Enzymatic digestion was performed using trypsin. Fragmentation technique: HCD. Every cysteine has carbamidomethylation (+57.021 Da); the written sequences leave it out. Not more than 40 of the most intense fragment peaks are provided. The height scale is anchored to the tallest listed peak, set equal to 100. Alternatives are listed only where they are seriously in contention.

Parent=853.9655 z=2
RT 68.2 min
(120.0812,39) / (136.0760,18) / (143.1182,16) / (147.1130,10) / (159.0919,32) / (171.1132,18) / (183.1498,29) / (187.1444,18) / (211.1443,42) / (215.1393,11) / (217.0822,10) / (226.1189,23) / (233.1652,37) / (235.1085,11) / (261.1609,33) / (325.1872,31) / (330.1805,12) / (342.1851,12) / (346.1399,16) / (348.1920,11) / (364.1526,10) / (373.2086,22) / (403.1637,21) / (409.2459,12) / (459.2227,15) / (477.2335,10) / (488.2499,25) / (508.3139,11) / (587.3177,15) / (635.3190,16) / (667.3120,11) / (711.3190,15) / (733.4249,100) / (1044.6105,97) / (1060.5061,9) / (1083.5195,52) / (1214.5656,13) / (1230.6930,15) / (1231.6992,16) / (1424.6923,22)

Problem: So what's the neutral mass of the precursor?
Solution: (m/z − 1.00728) × 2 = 1705.916 Da.

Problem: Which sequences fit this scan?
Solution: IFSEWPTIPQVYVK, probability 99%

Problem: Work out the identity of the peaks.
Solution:
147.1130 y1
409.2459 y3
508.3139 y4
733.4249 y6
1044.6105 y9
1230.6930 y10
261.1609 b2
348.1920 b3
477.2335 b4
330.1805 b3-H2O
459.2227 b4-H2O
233.1652 a2
183.1498 IP-CO internal
187.1444 TI-CO internal
211.1443 IP internal
215.1393 TI internal
217.0822 SE internal
226.1189 PQ internal
235.1085 FS internal
325.1872 PQV internal
346.1399 FSE-H2O internal
364.1526 FSE internal
403.1637 SEW internal
488.2499 PQVY internal
587.3177 PQVYV internal
120.0812 F immonium
136.0760 Y immonium
159.0919 W immonium
1231.6992 y10 iso1
Likely co-fragmented peptide: AVIPLMPYGVYMPEK (2+), giving b2 171.1132, y3 373.2086, y5 667.3120, y9 1083.5195, y10 1214.5656, y12 1424.6923